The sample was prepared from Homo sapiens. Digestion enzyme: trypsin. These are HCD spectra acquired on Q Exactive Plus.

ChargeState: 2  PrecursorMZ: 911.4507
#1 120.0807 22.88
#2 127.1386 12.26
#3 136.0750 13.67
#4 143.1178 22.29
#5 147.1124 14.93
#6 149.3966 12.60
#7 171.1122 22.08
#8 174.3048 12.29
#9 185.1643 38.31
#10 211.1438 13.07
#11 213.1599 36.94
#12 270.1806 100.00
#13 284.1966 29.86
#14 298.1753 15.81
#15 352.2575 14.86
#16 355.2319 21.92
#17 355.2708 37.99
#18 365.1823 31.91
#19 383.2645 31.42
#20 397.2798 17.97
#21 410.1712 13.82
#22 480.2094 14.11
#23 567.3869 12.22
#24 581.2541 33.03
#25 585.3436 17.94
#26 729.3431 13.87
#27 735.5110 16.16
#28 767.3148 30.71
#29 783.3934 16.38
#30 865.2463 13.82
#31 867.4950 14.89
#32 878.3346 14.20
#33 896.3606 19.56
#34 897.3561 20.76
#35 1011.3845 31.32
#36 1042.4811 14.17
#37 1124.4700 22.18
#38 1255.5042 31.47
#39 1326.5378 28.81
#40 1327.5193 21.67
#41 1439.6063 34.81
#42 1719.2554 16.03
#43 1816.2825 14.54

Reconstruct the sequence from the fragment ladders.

The precursor is at m/z 911.4507, its charge is 2+, and its neutral mass is 1820.887 Da.

y series | from C-terminus | start H2O + H+ (19.018):
y1 147.1124: +128.0946 = K
y 365.1823: +218.0699 = a mass that would fit A + M(+15.99), or M + S
y 480.2094: +115.0271 = D
y 581.2541: +101.0447 = T
y 767.3148: +186.0607 = a mass that would fit W, or A + D, or E + G
y 896.3606: +129.0458 = E
y 1011.3845: +115.0239 = D
y 1124.4700: +113.0855 = L/I
y 1255.5042: +131.0342 = M
y 1326.5378: +71.0336 = A
The whole peptide (MH+) lies 495.36 above the last y ion, matching a gap, left open

b ladder, starting at 1.007 for a proton, read from the N-terminus:
b2 213.1599: +212.1526 = a mass that would fit L/I + V
b3 270.1806: +57.0207 = G
b4 383.2645: +113.0839 = L/I
b6 567.3869: +184.1224 = a mass that would fit A + L/I

b 383.2645 plus y 1326.5378 differs from the neutral mass plus two protons by 113.10 = L/I

Together the steps give [212.1526 Da]GLLAMLDE[186.0607 Da]TD[218.0699 Da]K, with each open stretch written as its mass. Read L as L or I.

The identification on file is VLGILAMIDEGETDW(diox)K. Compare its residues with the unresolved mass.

VL weighs 212.152, for the gap of 212.1526.
GE weighs 186.064, for the gap of 186.0607.
W(diox) weighs 218.069, for the gap of 218.0699.
Its calculated mass is 1820.887 Da, and the precursor gives 1820.887.

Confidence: 90%
Annotated peaks:
| m/z | ion |
|---|---|
| 147.1124 | y1 |
| 365.1823 | y2 |
| 480.2094 | y3 |
| 581.2541 | y4 |
| 767.3148 | y6 |
| 896.3606 | y7 |
| 1011.3845 | y8 |
| 1124.4700 | y9 |
| 1255.5042 | y10 |
| 1326.5378 | y11 |
| 213.1599 | b2 |
| 270.1806 | b3 |
| 383.2645 | b4 |
| 567.3869 | b6 |
| 185.1643 | a2 |
| 355.2708 | a4 |
| 143.1178 | internal LG-CO |
| 171.1122 | internal LG |
| 284.1966 | internal LGI |
| 355.2319 | internal GILA |
| 397.2798 | internal LGIL |
| 897.3561 | y7 isotope |